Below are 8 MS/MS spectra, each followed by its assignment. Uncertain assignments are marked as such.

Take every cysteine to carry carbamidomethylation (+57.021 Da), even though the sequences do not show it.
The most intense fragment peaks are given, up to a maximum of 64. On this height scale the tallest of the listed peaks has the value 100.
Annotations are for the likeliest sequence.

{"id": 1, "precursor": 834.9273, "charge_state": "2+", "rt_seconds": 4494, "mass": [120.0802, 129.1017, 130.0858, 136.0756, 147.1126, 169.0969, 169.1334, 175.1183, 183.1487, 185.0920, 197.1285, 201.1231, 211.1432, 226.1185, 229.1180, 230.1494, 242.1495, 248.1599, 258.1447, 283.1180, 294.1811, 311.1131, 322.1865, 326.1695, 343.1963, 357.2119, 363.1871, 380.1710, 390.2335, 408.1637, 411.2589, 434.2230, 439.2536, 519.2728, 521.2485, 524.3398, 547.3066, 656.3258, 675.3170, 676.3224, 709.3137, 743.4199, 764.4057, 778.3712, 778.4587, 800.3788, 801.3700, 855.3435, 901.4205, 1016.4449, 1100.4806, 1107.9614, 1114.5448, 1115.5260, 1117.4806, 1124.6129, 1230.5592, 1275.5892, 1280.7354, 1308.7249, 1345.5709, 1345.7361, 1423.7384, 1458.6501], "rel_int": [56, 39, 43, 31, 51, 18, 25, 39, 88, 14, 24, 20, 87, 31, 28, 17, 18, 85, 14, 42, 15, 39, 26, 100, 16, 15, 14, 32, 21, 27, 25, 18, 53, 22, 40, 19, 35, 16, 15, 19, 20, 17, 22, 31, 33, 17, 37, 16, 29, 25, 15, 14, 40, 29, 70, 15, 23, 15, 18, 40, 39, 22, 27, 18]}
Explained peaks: [(129.1017, "y1-H2O+"), (130.0858, "y1-NH3+"), (147.1126, "y1+"), (183.1487, "a2+"), (211.1432, "b2+"), (230.1494, "y2-H2O+"), (248.1599, "y2+"), (326.1695, "int PLD"), (390.2335, "y4+"), (411.2589, "a4+"), (439.2536, "b4+"), (519.2728, "y5+"), (656.3258, "y6+"), (778.3712, "y15++"), (800.3788, "y8+"), (901.4205, "y9+"), (1016.4449, "y10+"), (1100.4806, "y11-NH3+"), (1117.4806, "y11+")]
Candidate sequences:
1. LPLDLTDTGSHEAATK (99%)

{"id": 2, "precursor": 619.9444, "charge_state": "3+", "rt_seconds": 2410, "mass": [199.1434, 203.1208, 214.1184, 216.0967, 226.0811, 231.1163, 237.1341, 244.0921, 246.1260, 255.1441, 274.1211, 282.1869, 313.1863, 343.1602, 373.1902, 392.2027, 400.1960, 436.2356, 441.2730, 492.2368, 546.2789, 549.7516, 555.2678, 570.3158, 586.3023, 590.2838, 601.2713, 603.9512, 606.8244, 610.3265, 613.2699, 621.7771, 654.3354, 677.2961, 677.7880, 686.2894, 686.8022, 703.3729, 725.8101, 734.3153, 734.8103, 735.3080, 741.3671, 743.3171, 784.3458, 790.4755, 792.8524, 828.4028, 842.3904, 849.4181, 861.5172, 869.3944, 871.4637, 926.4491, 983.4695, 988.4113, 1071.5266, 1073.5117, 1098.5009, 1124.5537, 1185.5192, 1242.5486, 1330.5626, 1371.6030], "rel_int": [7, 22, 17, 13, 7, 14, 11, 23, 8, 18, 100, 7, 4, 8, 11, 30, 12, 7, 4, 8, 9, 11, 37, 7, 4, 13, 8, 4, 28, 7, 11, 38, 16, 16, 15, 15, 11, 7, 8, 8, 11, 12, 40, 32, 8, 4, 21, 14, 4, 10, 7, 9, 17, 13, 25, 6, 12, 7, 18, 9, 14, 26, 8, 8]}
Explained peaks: [(199.1434, "int VV"), (214.1184, "int VN"), (216.0967, "int QS"), (226.0811, "int NE-H2O"), (237.1341, "y2-H2O+"), (244.0921, "int NE"), (246.1260, "a2+"), (255.1441, "y2+"), (274.1211, "b2+"), (313.1863, "int VVN"), (343.1602, "int VNE"), (373.1902, "b3+"), (392.2027, "y3+"), (400.1960, "int VYH"), (492.2368, "y9++"), (549.7516, "y10++"), (555.2678, "y4+"), (613.2699, "y12-NH3++"), (621.7771, "y12++"), (654.3354, "y5+"), (677.2961, "y13-H2O++"), (677.7880, "y13-NH3++"), (686.2894, "y13++"), (734.3153, "y14-H2O++"), (734.8103, "y14-NH3++"), (735.3080, "y14-NH3++ M+1"), (741.3671, "y6+"), (743.3171, "y14++"), (784.3458, "y15-NH3++"), (792.8524, "y15++"), (842.3904, "y16++"), (926.4491, "y8+"), (983.4695, "y9+"), (1098.5009, "y10+"), (1185.5192, "y11+"), (1242.5486, "y12+"), (1371.6030, "y13+")]
Candidate sequences:
1. (+43.01)-MVVNEGSDGGQSVYHVH (99%)

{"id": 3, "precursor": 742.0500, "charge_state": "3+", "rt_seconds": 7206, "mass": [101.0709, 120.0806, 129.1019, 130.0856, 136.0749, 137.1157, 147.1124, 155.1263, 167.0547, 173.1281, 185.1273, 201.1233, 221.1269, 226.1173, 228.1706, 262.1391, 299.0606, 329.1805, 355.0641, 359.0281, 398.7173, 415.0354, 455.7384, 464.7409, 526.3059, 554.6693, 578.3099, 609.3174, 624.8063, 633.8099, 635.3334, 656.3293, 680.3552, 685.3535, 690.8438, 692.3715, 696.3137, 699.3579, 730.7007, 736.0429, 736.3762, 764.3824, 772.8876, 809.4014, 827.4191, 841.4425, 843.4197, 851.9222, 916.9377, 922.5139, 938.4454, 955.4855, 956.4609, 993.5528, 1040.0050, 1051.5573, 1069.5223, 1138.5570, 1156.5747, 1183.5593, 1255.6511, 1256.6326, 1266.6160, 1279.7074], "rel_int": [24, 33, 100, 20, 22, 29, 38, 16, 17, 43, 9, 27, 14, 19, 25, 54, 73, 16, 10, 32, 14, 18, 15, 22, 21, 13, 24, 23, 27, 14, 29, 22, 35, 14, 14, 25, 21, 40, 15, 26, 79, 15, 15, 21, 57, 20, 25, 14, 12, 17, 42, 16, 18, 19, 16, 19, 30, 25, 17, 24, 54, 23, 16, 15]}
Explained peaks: [(101.0709, "imm Q"), (120.0806, "imm F"), (129.1019, "y1-H2O+"), (130.0856, "y1-NH3+"), (147.1124, "y1+"), (262.1391, "y2+"), (609.3174, "y5+"), (680.3552, "y6+"), (690.8438, "b11-NH3++"), (699.3579, "b11++"), (736.0429, "p-H2O+++"), (736.3762, "p-NH3+++"), (764.3824, "b12-NH3++"), (772.8876, "b12++"), (809.4014, "y7-H2O+"), (827.4191, "y7+"), (843.4197, "b14-NH3++"), (851.9222, "b14++"), (916.9377, "b15-NH3++"), (1051.5573, "y9-H2O+"), (1138.5570, "b9-NH3+")]
Candidate sequences:
1. (+42.01)-EREQIMVLNNKFASFIDK (60%)
2. EREQIMVLNNK(+42.01)FASFIDK (30%)

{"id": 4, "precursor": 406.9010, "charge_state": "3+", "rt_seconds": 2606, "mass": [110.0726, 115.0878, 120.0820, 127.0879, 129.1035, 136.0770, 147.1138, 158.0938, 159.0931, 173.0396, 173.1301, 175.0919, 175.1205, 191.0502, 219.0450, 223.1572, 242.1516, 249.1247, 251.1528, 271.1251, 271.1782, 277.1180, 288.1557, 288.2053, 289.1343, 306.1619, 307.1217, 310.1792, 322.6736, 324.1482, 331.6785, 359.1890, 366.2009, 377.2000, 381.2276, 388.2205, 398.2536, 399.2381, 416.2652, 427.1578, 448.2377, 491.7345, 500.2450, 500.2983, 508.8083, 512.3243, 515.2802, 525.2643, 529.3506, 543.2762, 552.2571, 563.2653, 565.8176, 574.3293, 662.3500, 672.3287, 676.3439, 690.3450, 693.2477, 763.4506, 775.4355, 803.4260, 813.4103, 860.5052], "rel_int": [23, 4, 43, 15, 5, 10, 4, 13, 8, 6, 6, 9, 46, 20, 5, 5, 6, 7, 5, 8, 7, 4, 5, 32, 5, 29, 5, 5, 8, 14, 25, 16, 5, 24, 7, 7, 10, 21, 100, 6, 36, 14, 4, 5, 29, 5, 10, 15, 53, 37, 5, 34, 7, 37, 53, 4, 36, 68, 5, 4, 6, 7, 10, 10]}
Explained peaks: [(120.0820, "imm F"), (158.0938, "y1-NH3+"), (175.0919, "a2+"), (175.1205, "y1+"), (242.1516, "int LQ"), (271.1782, "y2-NH3+"), (288.2053, "y2+"), (359.1890, "b3+"), (398.2536, "y3-H2O+"), (399.2381, "y3-NH3+"), (416.2652, "y3+"), (500.2983, "y8-NH3++"), (508.8083, "y8++"), (512.3243, "y4-NH3+"), (515.2802, "a5+"), (525.2643, "b5-H2O+"), (529.3506, "y4+"), (543.2762, "b5+"), (565.8176, "y9-NH3++"), (574.3293, "y9++"), (662.3500, "a6+"), (672.3287, "b6-H2O+"), (690.3450, "b6+"), (763.4506, "y6+"), (775.4355, "a7+"), (803.4260, "b7+"), (860.5052, "y7+")]
Candidate sequences:
1. AMRPSFLQLR (99%)

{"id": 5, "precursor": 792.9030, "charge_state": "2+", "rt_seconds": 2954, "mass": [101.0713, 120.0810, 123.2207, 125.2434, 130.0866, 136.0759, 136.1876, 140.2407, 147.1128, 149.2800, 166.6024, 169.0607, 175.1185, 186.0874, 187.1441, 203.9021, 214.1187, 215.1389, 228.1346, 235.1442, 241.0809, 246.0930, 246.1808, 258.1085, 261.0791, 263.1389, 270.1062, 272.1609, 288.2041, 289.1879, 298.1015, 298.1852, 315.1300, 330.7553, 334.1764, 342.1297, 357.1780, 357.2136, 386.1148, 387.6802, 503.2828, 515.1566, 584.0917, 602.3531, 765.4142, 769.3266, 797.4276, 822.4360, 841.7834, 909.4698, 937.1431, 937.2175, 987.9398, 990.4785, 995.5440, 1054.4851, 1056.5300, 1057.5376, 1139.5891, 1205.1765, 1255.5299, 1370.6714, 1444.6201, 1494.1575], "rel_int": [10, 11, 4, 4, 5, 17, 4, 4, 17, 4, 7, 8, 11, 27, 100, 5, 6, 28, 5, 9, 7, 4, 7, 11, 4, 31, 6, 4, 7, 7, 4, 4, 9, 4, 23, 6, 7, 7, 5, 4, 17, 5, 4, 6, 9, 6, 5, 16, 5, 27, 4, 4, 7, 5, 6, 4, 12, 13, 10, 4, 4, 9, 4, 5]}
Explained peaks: [(101.0713, "imm Q"), (120.0810, "imm F"), (130.0866, "y1-NH3+"), (136.0759, "imm Y"), (147.1128, "y1+"), (186.0874, "int GQ"), (187.1441, "a2+"), (215.1389, "b2+"), (228.1346, "int QV"), (235.1442, "int YV-CO"), (246.1808, "y2+"), (258.1085, "int QE"), (263.1389, "int YV"), (272.1609, "b3+"), (315.1300, "int GQE"), (357.1780, "int VQ(+0.98)Q"), (357.2136, "y3-NH3+"), (503.2828, "y4+"), (602.3531, "y5+"), (765.4142, "y6+"), (822.4360, "y7+"), (909.4698, "y8+"), (1056.5300, "y9+"), (1057.5376, "y9+ M+1"), (1370.6714, "y12+")]
Candidate sequences:
1. TLGQEFSGYVQ(+0.98)QVK (65%)
2. TLGQEFSGYVQQ(+0.98)VK (35%)

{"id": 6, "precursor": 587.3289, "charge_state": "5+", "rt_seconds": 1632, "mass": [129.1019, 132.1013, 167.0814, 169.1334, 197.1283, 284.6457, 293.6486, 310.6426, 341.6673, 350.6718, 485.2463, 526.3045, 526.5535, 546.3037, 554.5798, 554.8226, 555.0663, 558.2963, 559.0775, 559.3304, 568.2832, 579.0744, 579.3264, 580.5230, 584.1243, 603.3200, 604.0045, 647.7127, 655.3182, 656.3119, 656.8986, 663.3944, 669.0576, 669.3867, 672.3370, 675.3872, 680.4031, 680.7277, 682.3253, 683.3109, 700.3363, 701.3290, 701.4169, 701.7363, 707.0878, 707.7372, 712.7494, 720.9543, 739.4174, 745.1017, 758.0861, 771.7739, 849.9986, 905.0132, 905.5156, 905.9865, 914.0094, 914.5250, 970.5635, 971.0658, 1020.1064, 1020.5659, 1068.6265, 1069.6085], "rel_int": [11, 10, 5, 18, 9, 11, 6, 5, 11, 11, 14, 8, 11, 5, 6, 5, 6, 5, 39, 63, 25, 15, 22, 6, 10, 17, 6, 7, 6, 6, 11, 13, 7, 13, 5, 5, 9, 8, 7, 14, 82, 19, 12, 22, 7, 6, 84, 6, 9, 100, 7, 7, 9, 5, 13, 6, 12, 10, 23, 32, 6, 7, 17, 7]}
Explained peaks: [(132.1013, "y1+"), (169.1334, "int PV-CO"), (197.1283, "int PV"), (284.6457, "b5-H2O++"), (293.6486, "b5++"), (341.6673, "b6-H2O++"), (350.6718, "b6++"), (485.2463, "b4+"), (568.2832, "b5-H2O+"), (656.8986, "y11++"), (672.3370, "a6+"), (680.4031, "y17+++"), (682.3253, "b6-H2O+"), (683.3109, "b6-NH3+"), (700.3363, "b6+"), (712.7494, "y18+++"), (720.9543, "y12++"), (745.1017, "y19+++"), (849.9986, "y14++"), (905.0132, "y15-H2O++"), (905.5156, "y15-NH3++"), (914.0094, "y15++"), (970.5635, "y16++"), (971.0658, "y16++ M+1"), (1020.1064, "y17++"), (1068.6265, "y18++")]
Candidate sequences:
1. QREATNPPVIQEEKPKKKKKAQEDL (90%)

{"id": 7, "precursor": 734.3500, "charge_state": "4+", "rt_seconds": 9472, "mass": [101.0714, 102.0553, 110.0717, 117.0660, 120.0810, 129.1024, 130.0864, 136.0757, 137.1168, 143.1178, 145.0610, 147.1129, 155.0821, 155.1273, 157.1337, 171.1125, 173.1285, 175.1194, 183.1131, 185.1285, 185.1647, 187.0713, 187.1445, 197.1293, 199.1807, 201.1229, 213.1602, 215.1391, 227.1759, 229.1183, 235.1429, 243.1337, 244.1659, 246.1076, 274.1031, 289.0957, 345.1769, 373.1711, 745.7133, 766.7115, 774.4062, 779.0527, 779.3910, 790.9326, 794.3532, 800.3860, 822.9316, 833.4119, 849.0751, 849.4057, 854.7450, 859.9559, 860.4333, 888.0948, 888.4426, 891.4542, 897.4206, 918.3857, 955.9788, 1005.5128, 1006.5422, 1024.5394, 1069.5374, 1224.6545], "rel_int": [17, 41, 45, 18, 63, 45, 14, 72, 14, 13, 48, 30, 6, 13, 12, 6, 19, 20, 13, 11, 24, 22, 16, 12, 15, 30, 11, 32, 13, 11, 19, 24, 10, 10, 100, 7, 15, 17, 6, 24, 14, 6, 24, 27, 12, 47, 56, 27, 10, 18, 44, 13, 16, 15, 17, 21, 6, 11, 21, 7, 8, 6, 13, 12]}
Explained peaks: [(101.0714, "imm Q"), (102.0553, "imm E"), (110.0717, "imm H"), (117.0660, "a2+"), (136.0757, "imm Y"), (145.0610, "b2+"), (173.1285, "int TV-CO"), (175.1194, "y1+"), (183.1131, "int TV-H2O"), (187.0713, "int GE"), (187.1445, "int LT-CO"), (197.1293, "int LT-H2O"), (201.1229, "int TV"), (215.1391, "int LT"), (229.1183, "int EV"), (246.1076, "a3+"), (274.1031, "b3+"), (289.0957, "int CQ"), (345.1769, "a4+"), (373.1711, "b4+"), (766.7115, "y19+++"), (774.4062, "y13++"), (790.9326, "y14-CH4SO++"), (800.3860, "y20+++"), (822.9316, "y14++"), (854.7450, "y21+++"), (891.4542, "y15++"), (955.9788, "y16++"), (1005.5128, "y17++"), (1069.5374, "y18++")]
Candidate sequences:
1. SGEVYTCQVEHPSVM(+15.99)SPLTVEWRAR (99%)

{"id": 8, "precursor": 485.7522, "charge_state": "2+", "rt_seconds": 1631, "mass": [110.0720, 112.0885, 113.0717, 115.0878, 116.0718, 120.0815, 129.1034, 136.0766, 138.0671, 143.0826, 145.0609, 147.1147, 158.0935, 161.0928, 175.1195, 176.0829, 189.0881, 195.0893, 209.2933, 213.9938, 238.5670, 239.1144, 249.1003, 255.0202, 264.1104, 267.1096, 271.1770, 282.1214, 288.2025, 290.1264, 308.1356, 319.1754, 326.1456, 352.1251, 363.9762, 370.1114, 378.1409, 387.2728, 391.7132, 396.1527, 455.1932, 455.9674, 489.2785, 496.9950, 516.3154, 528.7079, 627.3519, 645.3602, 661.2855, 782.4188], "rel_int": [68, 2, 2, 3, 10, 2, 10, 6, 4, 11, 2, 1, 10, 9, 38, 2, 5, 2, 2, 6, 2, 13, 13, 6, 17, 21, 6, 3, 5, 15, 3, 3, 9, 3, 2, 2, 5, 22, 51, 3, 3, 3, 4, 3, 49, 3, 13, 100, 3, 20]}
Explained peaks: [(110.0720, "imm H"), (112.0885, "imm R-NH3"), (158.0935, "y1-NH3+"), (161.0928, "a2+"), (175.1195, "y1+"), (189.0881, "b2+"), (239.1144, "int TH"), (249.1003, "int HE-H2O"), (267.1096, "int HE"), (271.1770, "y2-NH3+"), (288.2025, "y2+"), (308.1356, "b3-H2O+"), (326.1456, "b3+"), (378.1409, "int HEQ(+0.98)-H2O"), (387.2728, "y3+"), (391.7132, "y6++"), (396.1527, "int HEQ(+0.98)"), (455.1932, "b4+"), (516.3154, "y4+"), (627.3519, "y5-H2O+"), (645.3602, "y5+"), (782.4188, "y6+")]
Candidate sequences:
1. STHEQ(+0.98)VLR (99%)

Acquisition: The sample is from Homo sapiens. MS2 fragmentation method: HCD.